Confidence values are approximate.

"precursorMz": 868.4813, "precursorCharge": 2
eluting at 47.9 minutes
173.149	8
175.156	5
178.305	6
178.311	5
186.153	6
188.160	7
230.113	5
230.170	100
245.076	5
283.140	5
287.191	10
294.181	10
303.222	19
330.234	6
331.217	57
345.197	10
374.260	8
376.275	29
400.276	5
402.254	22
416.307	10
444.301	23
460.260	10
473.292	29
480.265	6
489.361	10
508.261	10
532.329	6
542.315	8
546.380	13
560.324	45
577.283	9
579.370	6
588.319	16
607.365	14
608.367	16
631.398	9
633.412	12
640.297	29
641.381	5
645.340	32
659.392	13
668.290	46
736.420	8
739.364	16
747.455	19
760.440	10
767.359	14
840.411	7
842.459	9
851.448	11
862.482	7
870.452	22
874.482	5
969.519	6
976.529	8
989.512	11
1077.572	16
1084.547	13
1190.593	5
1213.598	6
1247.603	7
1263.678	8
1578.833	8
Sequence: (tmt)-TAASVTNDNSGLK(tmt)
Confidence: 99%
Other possibilities: none close
Modifications: a TMT 6/10/11-plex tag on the N-terminus and a TMT 6/10/11-plex tag on K13
Formula: C67[13C]8H128N18[15N]2O26
Error: -2.1 ppm
Backbone bonds with an ion: 12 of 12
Protein: Sucrase-isomaltase, intestinal (Sis, F8VQM5)
Residues: 105-117
Species: Mus musculus
Cleavage: one end was not made by the enzyme
Identified fragments:
int(AAS) 230.11
tag ion 230.17
a1 303.22
b1 331.22
a2 374.26
y1 376.28
b2 402.25
b3 473.29
y2 489.36
a4 532.33
b4-H2O 542.32
y3 546.38
b4 560.32
a5 631.40
y4 633.41
b5-H2O 641.38
b5 659.39
y5 747.46
b6 760.44
y6 862.48
b7 874.48
y7 976.53
b8 989.51
y8 1077.57
b10 1190.59
b11 1247.60
y10 1263.68

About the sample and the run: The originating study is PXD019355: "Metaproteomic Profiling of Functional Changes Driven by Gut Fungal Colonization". Sampled organism(s): Mus musculus. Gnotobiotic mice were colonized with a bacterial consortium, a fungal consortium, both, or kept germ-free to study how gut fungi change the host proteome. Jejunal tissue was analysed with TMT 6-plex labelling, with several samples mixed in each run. Experimental condition: material: jejunal tissue. Protein digestion was performed with trypsin. Acquisition details: instrument Orbitrap Fusion Lumos, fragmentation HCD.